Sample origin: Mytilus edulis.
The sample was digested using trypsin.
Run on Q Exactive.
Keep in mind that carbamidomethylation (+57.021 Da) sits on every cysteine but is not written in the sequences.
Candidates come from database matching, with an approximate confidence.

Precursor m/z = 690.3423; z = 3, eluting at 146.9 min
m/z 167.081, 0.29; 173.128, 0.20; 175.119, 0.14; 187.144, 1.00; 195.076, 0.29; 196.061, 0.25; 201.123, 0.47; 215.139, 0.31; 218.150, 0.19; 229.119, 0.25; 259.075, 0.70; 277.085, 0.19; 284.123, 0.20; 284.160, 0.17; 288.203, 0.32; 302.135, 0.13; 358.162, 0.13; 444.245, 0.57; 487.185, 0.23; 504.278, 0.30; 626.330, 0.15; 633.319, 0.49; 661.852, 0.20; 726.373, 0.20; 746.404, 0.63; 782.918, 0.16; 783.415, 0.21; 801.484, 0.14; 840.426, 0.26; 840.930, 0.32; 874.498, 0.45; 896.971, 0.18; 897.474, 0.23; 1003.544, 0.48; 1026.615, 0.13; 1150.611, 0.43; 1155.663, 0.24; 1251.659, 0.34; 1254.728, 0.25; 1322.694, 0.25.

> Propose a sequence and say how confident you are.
{"EM(ox)IDLEATFEKIESELR": "99%"}

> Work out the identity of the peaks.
{"b2-H2O": 259.075, "y6": 746.404, "y5": 633.319, "y8": 1003.544, "int ID-CO": 201.123, "y7": 874.498, "y9": 1150.611, "y10": 1251.659, "y14^2 iso1": 840.930, "y2": 288.203, "y4": 504.278, "y14^2": 840.426, "y11": 1322.694, "int ID": 229.119, "b4-H2O": 487.185, "y15^2 iso1": 897.474, "y13^2 iso1": 783.415, "int EAT-H2O": 284.123, "y11^2": 661.852, "y12^2": 726.373, "b2": 277.085, "y15^2": 896.971, "y13^2": 782.918, "y10^2": 626.330, "y1": 175.119, "int DLE": 358.162, "int EAT": 302.135}

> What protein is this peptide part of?
V-type proton ATPase subunit a (MEDL_43983, A0A8S3TBN6), residues 94 to 110.

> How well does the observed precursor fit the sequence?
The m/z should be 690.3418 in theory, so the error is +0.8 ppm.

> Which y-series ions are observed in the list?
y1, y2, y4, y5, y6, y7, y8, y9, y10, y11, y12, y13, y14 and y15.

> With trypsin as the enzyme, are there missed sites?
1: after K11.